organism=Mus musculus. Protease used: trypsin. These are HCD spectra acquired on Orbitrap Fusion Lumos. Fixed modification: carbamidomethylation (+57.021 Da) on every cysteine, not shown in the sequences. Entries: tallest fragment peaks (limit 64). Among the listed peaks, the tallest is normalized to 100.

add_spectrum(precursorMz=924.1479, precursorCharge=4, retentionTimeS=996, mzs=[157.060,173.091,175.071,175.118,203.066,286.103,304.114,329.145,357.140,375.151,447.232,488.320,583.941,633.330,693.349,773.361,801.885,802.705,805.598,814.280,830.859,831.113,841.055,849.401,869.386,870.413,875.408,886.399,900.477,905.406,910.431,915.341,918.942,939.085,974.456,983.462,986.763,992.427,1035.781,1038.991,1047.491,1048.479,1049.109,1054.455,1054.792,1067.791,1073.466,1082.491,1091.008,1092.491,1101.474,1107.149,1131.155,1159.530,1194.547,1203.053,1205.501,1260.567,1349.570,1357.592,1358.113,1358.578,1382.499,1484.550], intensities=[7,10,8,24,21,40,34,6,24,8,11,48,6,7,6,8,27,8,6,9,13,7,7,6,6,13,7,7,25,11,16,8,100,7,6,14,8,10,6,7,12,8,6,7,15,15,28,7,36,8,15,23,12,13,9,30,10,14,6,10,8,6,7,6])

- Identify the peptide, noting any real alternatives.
  SDTATGGECTGHDSHSQEPHGCSNQRPAEDLTVR
Match confidence: 99%

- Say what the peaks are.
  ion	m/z
y16(2+)	918.942
y4	488.320
b3-H2O	286.103
y19(2+)	1091.008
b3	304.114
y21(2+)	1203.053
y29(3+)	1073.466
y14(2+)	801.885
y8	900.477
y1	175.118
b4-H2O	357.140
y30(3+)	1107.149
b2	203.066
y16-NH3(2+)	910.431
y28(3+) M+1	1054.792
y17(2+)	983.462
y22(2+)	1260.567
y15(2+)	870.413
y20(2+)	1159.530
y18(2+)	1047.491
y24(3+)	905.406
y26(3+)	992.427
int. TA	173.091
y24(2+)	1357.592
y21-NH3(2+)	1194.547
a2	175.071
b4	375.151
y25(3+)	939.085
y23(3+)	886.399
y19-NH3(2+)	1082.491
y28(3+)	1054.455
y17-H2O(2+)	974.456

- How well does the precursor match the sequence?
  The theoretical value, m/z 924.1464, yields a relative error of +1.6 ppm.

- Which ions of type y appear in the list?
  y1, y4, y8, y14, y15, y16, y17, y18, y19, y20, y21, y22, y23, y24, y25, y26, y28, y29 and y30.

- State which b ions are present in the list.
  b2, b3 and b4.